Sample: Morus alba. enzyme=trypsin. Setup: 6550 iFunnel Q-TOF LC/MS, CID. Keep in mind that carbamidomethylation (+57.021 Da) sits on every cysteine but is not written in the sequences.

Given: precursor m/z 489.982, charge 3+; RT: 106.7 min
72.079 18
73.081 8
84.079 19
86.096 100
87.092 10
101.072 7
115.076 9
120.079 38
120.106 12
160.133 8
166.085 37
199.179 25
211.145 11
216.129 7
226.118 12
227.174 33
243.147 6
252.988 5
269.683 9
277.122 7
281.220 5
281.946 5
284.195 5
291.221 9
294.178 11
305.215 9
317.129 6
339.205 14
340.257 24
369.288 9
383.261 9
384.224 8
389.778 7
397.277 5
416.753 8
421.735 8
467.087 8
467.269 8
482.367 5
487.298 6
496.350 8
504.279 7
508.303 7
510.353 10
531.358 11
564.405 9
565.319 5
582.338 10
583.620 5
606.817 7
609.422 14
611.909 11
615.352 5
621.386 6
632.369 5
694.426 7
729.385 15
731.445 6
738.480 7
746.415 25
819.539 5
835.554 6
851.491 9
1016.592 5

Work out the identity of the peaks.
{"imm V": 72.079, "imm K-NH3": 84.079, "imm L/I": 86.096, "imm F": 120.079, "y1": 166.085, "a2": 199.179, "int. PL": 211.145, "b2": 227.174, "y2-NH3": 277.122, "int. LLG": 284.195, "b3": 340.257, "int. LLGV": 383.261, "int. GVIN": 384.224, "int. ILLG": 397.277, "y7-NH3^2": 421.735, "a5": 482.367, "y4": 504.279, "y9^2": 508.303, "b5": 510.353, "b10^2": 531.358, "b6": 609.422, "y5-NH3": 615.352, "y11^2": 621.386, "y5": 632.369, "y6-NH3": 729.385, "y6": 746.415, "b8-NH3": 819.539}

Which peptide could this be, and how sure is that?
LILLGVINKPLQF (99%)

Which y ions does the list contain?
y1, y4, y5, y6, y9 and y11.